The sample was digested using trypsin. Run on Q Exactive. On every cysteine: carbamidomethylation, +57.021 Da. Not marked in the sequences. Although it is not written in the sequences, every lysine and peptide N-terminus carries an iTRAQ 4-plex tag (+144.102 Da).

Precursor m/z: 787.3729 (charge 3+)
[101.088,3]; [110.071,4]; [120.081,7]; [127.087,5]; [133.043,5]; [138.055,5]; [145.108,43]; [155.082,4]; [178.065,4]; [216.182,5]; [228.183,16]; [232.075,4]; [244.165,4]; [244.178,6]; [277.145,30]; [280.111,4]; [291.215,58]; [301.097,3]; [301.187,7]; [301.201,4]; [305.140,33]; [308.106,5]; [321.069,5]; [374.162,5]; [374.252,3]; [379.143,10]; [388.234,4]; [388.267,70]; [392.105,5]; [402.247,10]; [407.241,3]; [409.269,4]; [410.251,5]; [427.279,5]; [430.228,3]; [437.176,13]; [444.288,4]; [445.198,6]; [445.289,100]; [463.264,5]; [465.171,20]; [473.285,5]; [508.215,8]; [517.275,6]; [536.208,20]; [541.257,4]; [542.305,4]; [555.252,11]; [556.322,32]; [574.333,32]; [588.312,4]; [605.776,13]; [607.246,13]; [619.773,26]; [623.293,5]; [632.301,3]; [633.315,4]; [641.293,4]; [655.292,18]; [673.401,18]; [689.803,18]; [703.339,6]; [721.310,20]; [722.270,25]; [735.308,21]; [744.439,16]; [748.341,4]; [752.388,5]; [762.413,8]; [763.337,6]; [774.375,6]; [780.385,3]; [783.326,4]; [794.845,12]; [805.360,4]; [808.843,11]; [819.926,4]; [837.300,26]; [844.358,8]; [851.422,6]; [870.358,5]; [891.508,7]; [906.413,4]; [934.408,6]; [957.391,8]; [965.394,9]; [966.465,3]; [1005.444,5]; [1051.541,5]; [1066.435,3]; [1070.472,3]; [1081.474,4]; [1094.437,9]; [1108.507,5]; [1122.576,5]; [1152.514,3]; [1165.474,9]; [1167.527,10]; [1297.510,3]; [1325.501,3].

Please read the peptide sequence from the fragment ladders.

The precursor has m/z 787.3729 and charge 3+, which gives a neutral mass of 2359.097 Da.

Starting from water plus a proton (19.018), the y series reads from the C-terminus:
y1 291.215: +272.197 = K(+144.10)
y2 388.267: +97.052 = P
y3 445.289: +57.022 = G
y4 574.333: +129.044 = E
y5 673.401: +99.068 = V
y6 744.439: +71.038 = A
y7 891.508: +147.069 = F
y8 1051.541: +160.033 = C(+57.02)
y9 1122.576: +71.035 = A
Mass difference, last y ion to MH+: 1237.53 = an unresolved gap

b ladder, read from the N-terminal end, beginning with a proton (1.007):
b1 305.140: +304.133 = C(+57.02) with the terminal +144.10
b2 465.171: +160.031 = C(+57.02)
b3 536.208: +71.037 = A
b4 607.246: +71.038 = A
b5 722.270: +115.024 = D
b6 837.300: +115.030 = D

Given the precursor mass, the b ion at 837.300 and the y ion at 1122.576 break bonds that are 401.24 apart: a gap consistent with E + K(+144.10)

Partial sequence: CCAADD<gap 401.24>ACFAVEGPK.

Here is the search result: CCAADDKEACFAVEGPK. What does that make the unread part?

401.24 = K[iTRAQ4plex]E (calculated 401.240)
The whole peptide comes to 2359.097 Da, against 2359.097 measured.

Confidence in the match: 0.99
Assigned peaks: 120.081 is imm. F | 127.087 is internal GP-CO | 133.043 is imm. C(cam) | 145.108 is whole tag | 155.082 is internal GP | 232.075 is internal CA | 277.145 is a1 | 280.111 is internal CF-CO | 291.215 is y1 | 305.140 is b1 | 308.106 is internal CF | 374.252 is internal KE-CO | 379.143 is internal ACF | 388.234 is internal DK | 388.267 is y2 | 402.247 is internal KE | 427.279 is y3-H2O | 437.176 is a2 | 445.289 is y3 | 465.171 is b2 | 473.285 is internal KEA | 508.215 is a3 | 517.275 is internal DKE | 536.208 is b3 | 555.252 is b7++ | 556.322 is y4-H2O | 574.333 is y4 | 588.312 is internal DKEA | 607.246 is b4 | 619.773 is b8++ | 632.301 is internal DDKE | 633.315 is internal KEAC | 655.292 is b9++ | 673.401 is y5 | 722.270 is b5 | 735.308 is b10++ | 744.439 is y6 | 762.413 is y11++ | 808.843 is b11++ | 819.926 is y12++ | 837.300 is b6 | 844.358 is b12++ | 891.508 is y7 | 1051.541 is y8 | 1122.576 is y9